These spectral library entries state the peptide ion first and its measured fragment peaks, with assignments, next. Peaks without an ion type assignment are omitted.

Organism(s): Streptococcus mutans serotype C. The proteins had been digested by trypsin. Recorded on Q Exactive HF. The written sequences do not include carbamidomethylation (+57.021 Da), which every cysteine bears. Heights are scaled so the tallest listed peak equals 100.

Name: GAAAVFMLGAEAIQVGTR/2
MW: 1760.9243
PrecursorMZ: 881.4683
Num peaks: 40
129.0663 3 b2
175.1190 4 y1
200.1031 19 b3
228.1345 2 int. QV
242.1494 4 int. IQ
243.1461 8 a4
247.1446 3 int. VF
251.1213 2 int. FM-CO
271.1400 29 b4
279.1176 2 int. FM
302.1512 2 int. MLG
313.1880 2 int. AIQ
318.1812 3 int. AVF
333.1888 9 y3
342.2132 9 a5
370.2085 9 b5
378.1875 1 int. VFM
415.2337 3 y4-NH3
432.2563 7 y4
489.2831 3 a6
517.2770 6 b6
543.2900 4 y5-NH3
560.3154 10 y5
614.3301 2 y12-H2O++
620.3250 3 a7
648.3134 5 b7
673.4042 7 y6
744.4349 19 y7
761.3997 3 b8
872.4572 3 parent-H2O++
873.4799 19 y8
944.5142 20 y9
983.5210 2 y10-H2O
984.5118 2 y10-NH3
1001.5374 100 y10
1114.6213 47 y11
1245.6611 35 y12
1392.7299 59 y13
1491.7999 8 y14
1562.8236 1 y15
Posterior probability: 99%

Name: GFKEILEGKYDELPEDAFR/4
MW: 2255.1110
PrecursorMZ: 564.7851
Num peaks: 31
158.0927 6 y1-NH3
175.1190 25 y1
177.1020 13 a2
205.0969 4 b2
305.1604 9 y2-NH3
322.1870 8 y2
333.1911 6 b3
342.1294 11 int. PED
358.6707 8 y6-H2O++
367.6768 56 y6++
371.2289 5 int. KEI
393.2241 47 y3
408.1391 6 int. YDE
413.1679 4 int. PEDA
444.2243 10 b4-H2O
462.2346 21 b4
484.3125 4 int. KEIL
491.2238 4 y4-NH3
508.2512 69 y4
557.3138 5 b5-H2O
619.2838 14 y5-H2O
637.2937 63 y5
640.8281 5 b11++
641.3295 7 b11++ iso1
670.3889 4 b6-H2O
716.3411 5 y6-H2O
717.3181 4 y6-NH3
734.3466 100 y6
761.8932 3 b13++
874.4700 6 b8
1409.6848 3 b12
Posterior probability: 99%

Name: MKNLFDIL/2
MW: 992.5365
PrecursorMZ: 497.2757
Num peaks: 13
84.0813 11 imm(K-NH3)
86.0968 100 imm(L/I)
104.0532 8 imm(M)
120.0806 17 imm(F)
132.1019 21 y1
200.1397 5 int. NL-CO
228.1340 5 int. NL
245.1852 2 y2
260.1428 2 b2
374.1831 2 b3
487.2698 4 b4
490.2271 2 int. NLFD
749.3621 8 b6
Posterior probability: 99%